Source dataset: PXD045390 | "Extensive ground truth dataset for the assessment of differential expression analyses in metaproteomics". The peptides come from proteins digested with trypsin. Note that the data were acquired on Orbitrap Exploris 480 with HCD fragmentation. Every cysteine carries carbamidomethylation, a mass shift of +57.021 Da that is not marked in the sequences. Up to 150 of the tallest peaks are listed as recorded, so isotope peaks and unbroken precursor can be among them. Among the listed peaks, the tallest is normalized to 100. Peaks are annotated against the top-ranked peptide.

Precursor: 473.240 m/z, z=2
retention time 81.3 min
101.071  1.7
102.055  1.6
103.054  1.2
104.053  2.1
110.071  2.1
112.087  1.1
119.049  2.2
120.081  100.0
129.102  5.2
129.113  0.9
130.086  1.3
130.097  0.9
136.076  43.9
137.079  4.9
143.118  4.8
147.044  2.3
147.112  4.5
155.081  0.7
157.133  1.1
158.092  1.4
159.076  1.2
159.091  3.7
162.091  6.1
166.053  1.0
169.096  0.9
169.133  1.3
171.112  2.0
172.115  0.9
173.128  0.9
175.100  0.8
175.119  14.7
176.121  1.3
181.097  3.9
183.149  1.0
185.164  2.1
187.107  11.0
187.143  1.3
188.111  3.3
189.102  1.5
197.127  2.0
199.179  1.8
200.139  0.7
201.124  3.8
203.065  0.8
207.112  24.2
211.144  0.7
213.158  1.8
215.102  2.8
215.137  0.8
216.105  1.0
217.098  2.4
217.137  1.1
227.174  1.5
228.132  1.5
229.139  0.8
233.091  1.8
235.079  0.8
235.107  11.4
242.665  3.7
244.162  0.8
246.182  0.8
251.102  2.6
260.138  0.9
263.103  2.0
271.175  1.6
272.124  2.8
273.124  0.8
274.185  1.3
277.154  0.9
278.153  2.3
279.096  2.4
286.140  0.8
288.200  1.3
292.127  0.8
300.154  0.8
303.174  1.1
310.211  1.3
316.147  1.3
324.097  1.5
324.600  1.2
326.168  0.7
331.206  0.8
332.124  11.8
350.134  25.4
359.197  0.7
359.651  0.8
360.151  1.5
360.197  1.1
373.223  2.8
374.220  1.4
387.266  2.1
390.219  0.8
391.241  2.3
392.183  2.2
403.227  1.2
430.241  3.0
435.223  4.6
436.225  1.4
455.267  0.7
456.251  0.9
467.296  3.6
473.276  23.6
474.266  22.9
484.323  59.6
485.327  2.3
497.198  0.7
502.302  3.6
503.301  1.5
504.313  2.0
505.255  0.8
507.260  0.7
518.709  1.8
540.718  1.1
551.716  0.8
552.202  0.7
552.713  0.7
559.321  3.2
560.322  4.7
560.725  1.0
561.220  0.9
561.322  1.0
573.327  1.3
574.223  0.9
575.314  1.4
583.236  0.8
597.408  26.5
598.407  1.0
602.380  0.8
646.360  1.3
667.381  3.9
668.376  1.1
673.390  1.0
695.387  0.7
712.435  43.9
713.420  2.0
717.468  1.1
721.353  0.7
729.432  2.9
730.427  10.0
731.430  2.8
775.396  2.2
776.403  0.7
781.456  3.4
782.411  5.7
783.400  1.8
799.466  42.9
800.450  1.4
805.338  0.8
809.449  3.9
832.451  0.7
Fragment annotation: y1 +K at 147.11, y2 +M at 278.15, y3 +L at 391.24, y4 +L at 504.31, y5 +Y at 667.38, y6 +D at 782.41, b2 +YD at 279.10, y1-H2O at 129.10, y1-NH3 at 130.09, y3-H2O at 373.22, a2 at 251.10, imm. M at 104.05, imm. Y at 136.08, imm. Y M+1 at 137.08
Likeliest peptide: YDYLLMK
Confidence: 0.90
Modifications: none | Theoretical neutral mass: 944.4677 Da | Explained intensity: 12% | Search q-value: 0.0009 | Measured neutral mass: 944.465 Da | Order not fixed by the main ion series: none
Looks chimeric with: FSDLPVIR (2+, m/z 473.77): y1 at 175.12, b2 at 235.11, y2 at 288.20, b3 at 350.13, y4 at 484.32, y5 at 597.41, y6 at 712.44, y7 at 799.47